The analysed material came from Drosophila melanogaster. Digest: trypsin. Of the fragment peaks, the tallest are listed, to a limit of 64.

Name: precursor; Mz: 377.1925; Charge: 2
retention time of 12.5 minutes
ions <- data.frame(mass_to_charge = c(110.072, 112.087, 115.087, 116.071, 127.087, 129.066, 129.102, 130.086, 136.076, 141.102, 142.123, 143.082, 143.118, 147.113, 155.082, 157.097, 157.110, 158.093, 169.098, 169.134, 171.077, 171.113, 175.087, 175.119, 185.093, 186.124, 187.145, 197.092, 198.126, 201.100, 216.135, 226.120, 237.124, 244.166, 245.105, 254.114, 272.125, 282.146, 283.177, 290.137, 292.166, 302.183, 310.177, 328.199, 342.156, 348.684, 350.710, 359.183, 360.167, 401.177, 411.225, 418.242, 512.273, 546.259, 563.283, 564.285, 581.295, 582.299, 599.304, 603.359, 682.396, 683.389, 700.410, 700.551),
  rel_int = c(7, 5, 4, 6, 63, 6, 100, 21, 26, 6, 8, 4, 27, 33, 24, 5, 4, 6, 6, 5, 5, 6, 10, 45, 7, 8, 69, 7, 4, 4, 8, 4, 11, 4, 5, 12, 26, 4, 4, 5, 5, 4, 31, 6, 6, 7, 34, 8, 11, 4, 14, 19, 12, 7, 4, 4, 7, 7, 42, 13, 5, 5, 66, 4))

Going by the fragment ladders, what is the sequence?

Converting the precursor at m/z 377.1925 (2+) to neutral mass gives 752.370 Da.

Start at 19.018 (water plus a proton) and follow the y series from the C-terminus:
y1 147.113: +128.095 = K
y2 310.177: +163.064 = Y
y3 411.225: +101.048 = T
y4 512.273: +101.048 = T
y5 599.304: +87.031 = S
End of the y ladder to MH+: 154.07 = a gap consistent with G + P

Partial sequence: <154.07>STTYK.

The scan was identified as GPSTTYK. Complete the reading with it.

Gap 154.07 -> GP (154.074)
Calculated mass 752.370 Da; observed 752.370 Da.

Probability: 99%
Peak annotations:
| m/z | ion |
|---|---|
| 129.102 | y1-H2O |
| 127.087 | a2 |
| 599.304 | y5 |
| 147.113 | y1 |
| 310.177 | y2 |
| 272.125 | internal STT-H2O |
| 136.076 | imm Y |
| 155.082 | b2 |
| 130.086 | y1-NH3 |
| 411.225 | y3 |
| 512.273 | y4 |
| 348.684 | y6^2 |
| 581.295 | y5-H2O |
| 290.137 | internal STT |
| 292.166 | y2-H2O |